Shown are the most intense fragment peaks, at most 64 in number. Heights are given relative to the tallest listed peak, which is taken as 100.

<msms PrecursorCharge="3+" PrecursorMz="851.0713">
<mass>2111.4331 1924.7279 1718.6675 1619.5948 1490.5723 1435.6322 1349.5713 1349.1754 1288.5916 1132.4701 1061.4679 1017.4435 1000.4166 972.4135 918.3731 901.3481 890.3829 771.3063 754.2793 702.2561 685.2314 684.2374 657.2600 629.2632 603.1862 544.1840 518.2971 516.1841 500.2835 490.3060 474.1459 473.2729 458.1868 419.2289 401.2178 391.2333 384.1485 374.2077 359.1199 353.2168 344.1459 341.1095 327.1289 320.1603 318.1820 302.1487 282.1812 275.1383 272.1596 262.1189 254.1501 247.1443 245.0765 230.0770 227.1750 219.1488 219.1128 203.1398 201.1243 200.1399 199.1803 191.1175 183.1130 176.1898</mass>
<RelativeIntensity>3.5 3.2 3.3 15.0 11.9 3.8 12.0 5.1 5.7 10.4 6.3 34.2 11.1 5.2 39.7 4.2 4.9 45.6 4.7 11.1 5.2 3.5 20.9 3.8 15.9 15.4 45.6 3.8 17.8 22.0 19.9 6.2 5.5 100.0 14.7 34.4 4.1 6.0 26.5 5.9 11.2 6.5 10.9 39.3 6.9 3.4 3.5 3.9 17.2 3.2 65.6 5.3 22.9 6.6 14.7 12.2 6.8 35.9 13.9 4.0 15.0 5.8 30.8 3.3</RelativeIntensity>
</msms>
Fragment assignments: b2-H2O = 183.1130, b2 = 201.1243, y2 = 203.1398, b3-H2O = 254.1501, b3 = 272.1596, internal TAF-H2O = 302.1487, internal AFV = 318.1820, internal TAF = 320.1603, internal PND = 327.1289, internal DEN-H2O = 341.1095, internal VDE = 344.1459, internal DEN = 359.1199, internal PNDG = 384.1485, a4 = 391.2333, b4-H2O = 401.2178, b4 = 419.2289, internal VDEN = 458.1868, internal DEND = 474.1459, a5 = 490.3060, b5-H2O = 500.2835, b5 = 518.2971, internal PNDGC(+57.02) = 544.1840, b10 = 1061.4679, b12 = 1288.5916
Peptide matches:
- VTAFVPNDGC(+57.02)LNFVDENDEVLLA [90%]
Modifications: carbamidomethylation on C10 | Calculated mass: 2550.1948 Da | Precursor error: -1.1 ppm | Measured neutral mass: 2550.192 Da | Termini: one end was not made by the enzyme | Stretches of unproven order: V1-T2, P6-C10, L11-N12, F13-L21, L22-A23

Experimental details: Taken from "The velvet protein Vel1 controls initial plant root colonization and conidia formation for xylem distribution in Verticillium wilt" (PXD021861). The sample was sourced from Verticillium dahliae JR2. Sample conditions: strain: JR2; material: mycelium; medium: potato dextrose medium; time: 72 h growth; extract: GFP-Trap affinity pull-down. Digestion was done with trypsin. Measurements were performed with Q Exactive HF as the instrument. These are deconvoluted peaks, so an ion of higher charge, the precursor included, can appear at its 1+ m/z.